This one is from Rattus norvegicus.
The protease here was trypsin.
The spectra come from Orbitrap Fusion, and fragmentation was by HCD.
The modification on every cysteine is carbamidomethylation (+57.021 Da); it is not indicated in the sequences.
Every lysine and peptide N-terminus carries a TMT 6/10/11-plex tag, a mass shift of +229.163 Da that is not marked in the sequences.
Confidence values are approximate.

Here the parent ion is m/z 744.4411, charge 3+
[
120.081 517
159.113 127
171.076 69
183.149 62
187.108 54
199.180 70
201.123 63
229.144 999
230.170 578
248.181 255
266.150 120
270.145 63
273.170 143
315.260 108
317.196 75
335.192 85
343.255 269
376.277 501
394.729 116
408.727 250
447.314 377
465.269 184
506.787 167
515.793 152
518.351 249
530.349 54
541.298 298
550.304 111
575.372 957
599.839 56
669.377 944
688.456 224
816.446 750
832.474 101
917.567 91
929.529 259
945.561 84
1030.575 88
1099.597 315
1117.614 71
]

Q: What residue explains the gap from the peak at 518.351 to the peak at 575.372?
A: Here the gap is 57.021, a match for glycine (G) with its residue mass of 57.021.

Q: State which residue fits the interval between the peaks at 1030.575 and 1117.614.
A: A difference of 87.039 is observed; it matches serine (S), residue mass 87.032.

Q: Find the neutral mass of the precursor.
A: 2230.301 Da; that is (m/z − 1.00728) times 3.

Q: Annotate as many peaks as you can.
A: y1 = 376.277 | y2 = 447.314 | y3 = 518.351 | y4 = 575.372 | y5 = 688.456 | b1 = 343.255 | b4 = 669.377 | b5 = 816.446 | b6 = 929.529 | b7 = 1030.575 | b8 = 1117.614 | b8-H2O = 1099.597 | a1 = 315.260 | internal SV-CO = 159.113 | internal SV = 187.108 | imm. F = 120.081 | cleaved tag = 230.170

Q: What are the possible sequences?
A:
- LPNDFLTSVVDLIGAAK - 0.99

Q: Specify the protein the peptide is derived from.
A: Connector enhancer of kinase suppressor of ras 2 (Cnksr2, Q9Z1T4), residues 120 to 136.

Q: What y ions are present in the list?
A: y1, y2, y3, y4 and y5.

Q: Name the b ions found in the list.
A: b1, b4, b5, b6, b7 and b8.

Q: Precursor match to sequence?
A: The calculated m/z equals 744.4399; accordingly, the error equals +1.6 ppm.